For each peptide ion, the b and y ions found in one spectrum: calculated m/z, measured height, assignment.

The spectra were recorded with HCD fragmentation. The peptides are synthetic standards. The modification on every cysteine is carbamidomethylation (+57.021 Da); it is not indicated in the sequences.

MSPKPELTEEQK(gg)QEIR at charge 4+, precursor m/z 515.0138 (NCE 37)
[175.119] 43.0 [y1]
[219.080] 28.0 [b2]
[288.203] 57.0 [y2]
[394.225] 8.0 [y5++]
[417.246] 47.0 [y3]
[506.258] 4.0 [y11+++]
[545.304] 100.0 [y4]
[637.820] 4.0 [y9++]
[694.362] 4.0 [y10++]
[787.442] 46.0 [y5]
[807.410] 24.0 [y12++]
[915.501] 27.0 [y6]
[1044.543] 30.0 [y7]
[1173.586] 19.0 [y8]
[1274.634] 24.0 [y9]
[1387.718] 11.0 [y10]

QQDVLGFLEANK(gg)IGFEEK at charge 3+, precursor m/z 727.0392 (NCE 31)
[147.113] 13.0 [y1]
[257.124] 9.0 [b2]
[276.155] 22.0 [y2]
[372.151] 4.0 [b3]
[405.198] 14.0 [y3]
[471.220] 4.0 [b4]
[482.759] 7.0 [y7++]
[539.780] 8.0 [y8++]
[552.266] 15.0 [y4]
[575.299] 14.0 [y9++]
[584.304] 3.0 [b5]
[609.288] 100.0 [y5]
[639.820] 11.0 [y10++]
[641.325] 8.0 [b6]
[696.362] 21.0 [y11++]
[722.372] 70.0 [y6]
[729.373] 1.0 [b12++]
[769.896] 12.0 [y12++]
[788.394] 16.0 [b7]
[798.407] 39.0 [y13++]
[854.949] 35.0 [y14++]
[901.478] 5.0 [b8]
[904.483] 5.0 [y15++]
[961.997] 6.0 [y16++]
[964.510] 23.0 [y7]
[1030.520] 2.0 [b9]
[1078.553] 34.0 [y8]
[1149.590] 35.0 [y9]
[1215.600] 3.0 [b11]
[1278.632] 25.0 [y10]
[1391.717] 7.0 [y11]
[1595.806] 2.0 [y13]

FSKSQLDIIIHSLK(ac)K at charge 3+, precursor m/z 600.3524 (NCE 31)
[147.113] 20.0 [y1]
[235.108] 13.0 [b2]
[317.218] 31.0 [y2]
[327.700] 58.0 [y5++]
[363.203] 5.0 [b3]
[384.242] 34.0 [y6++]
[403.706] 23.0 [b7++]
[430.302] 19.0 [y3]
[440.784] 5.0 [y7++]
[450.235] 6.0 [b4]
[460.248] 10.0 [b8++]
[497.326] 28.0 [y8++]
[517.334] 62.0 [y4]
[554.840] 12.0 [y9++]
[611.382] 18.0 [y10++]
[654.393] 100.0 [y5]
[675.411] 7.0 [y11++]
[685.377] 14.0 [b12++]
[691.377] 6.0 [b6]
[718.927] 84.0 [y12++]
[767.477] 82.0 [y6]
[782.975] 36.0 [y13++]
[806.404] 52.0 [b7]
[826.491] 25.0 [y14++]
[880.561] 37.0 [y7]
[919.488] 52.0 [b8]
[993.646] 13.0 [y8]
[1032.572] 28.0 [b9]
[1108.672] 18.0 [y9]
[1145.656] 11.0 [b10]

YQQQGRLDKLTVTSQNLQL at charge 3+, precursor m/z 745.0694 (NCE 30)
[132.102] 32.5 [y1]
[260.160] 41.6 [y2]
[292.129] 52.0 [b2]
[420.188] 27.3 [b3]
[548.246] 23.4 [b4]
[615.833] 11.7 [b10++]
[666.357] 13.0 [b11++]
[702.378] 9.1 [y6]
[715.891] 13.0 [b12++]
[761.369] 5.2 [b6]
[766.415] 14.3 [b13++]
[809.931] 15.6 [b14++]
[873.960] 37.7 [b15++]
[874.453] 35.1 [b7]
[930.982] 100.0 [b16++]
[987.524] 26.0 [b17++]
[989.480] 24.7 [b8]
[1051.553] 7.8 [b18++]
[1117.575] 6.5 [b9]
[1230.659] 7.8 [b10]
[1430.775] 6.5 [b12]

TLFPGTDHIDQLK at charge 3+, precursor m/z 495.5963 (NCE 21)
[215.139] 33.0 [b2]
[362.207] 6.0 [b3]
[513.764] 4.0 [y9++]
[562.291] 64.0 [y10++]
[635.825] 100.0 [y11++]
[692.367] 2.0 [y12++]

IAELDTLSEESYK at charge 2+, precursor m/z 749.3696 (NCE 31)
[147.113] 11.0 [y1]
[185.128] 100.0 [b2]
[310.176] 10.0 [y2]
[314.171] 89.0 [b3]
[397.208] 23.0 [y3]
[427.255] 8.0 [b4]
[526.251] 18.0 [y4]
[542.282] 6.0 [b5]
[643.330] 6.0 [b6]
[655.293] 16.0 [y5]
[742.325] 76.0 [y6]
[756.414] 1.0 [b7]
[855.409] 34.0 [y7]
[956.457] 49.0 [y8]
[1071.484] 82.0 [y9]
[1184.568] 49.0 [y10]
[1313.611] 37.0 [y11]
[1384.648] 27.0 [y12]

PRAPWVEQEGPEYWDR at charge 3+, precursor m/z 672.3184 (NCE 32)
[175.119] 42.0 [y1]
[254.161] 19.0 [b2]
[290.146] 15.0 [y2]
[304.669] 23.0 [b5++]
[325.198] 11.0 [b3]
[354.203] 16.0 [b6++]
[418.724] 21.0 [b7++]
[422.251] 3.0 [b4]
[433.196] 40.0 [y6++]
[461.706] 10.0 [y7++]
[476.225] 37.0 [y3]
[482.754] 13.0 [b8++]
[547.275] 6.0 [b9++]
[575.786] 3.0 [b10++]
[608.330] 96.0 [b5]
[639.289] 61.0 [y4]
[707.399] 82.0 [b6]
[768.331] 25.0 [y5]
[836.441] 61.0 [b7]
[865.384] 65.0 [y6]
[922.405] 100.0 [y7]
[964.500] 18.0 [b8]
[1051.448] 41.0 [y8]
[1093.542] 13.0 [b9]
[1150.564] 14.0 [b10]
[1179.506] 17.0 [y9]
[1308.549] 13.0 [y10]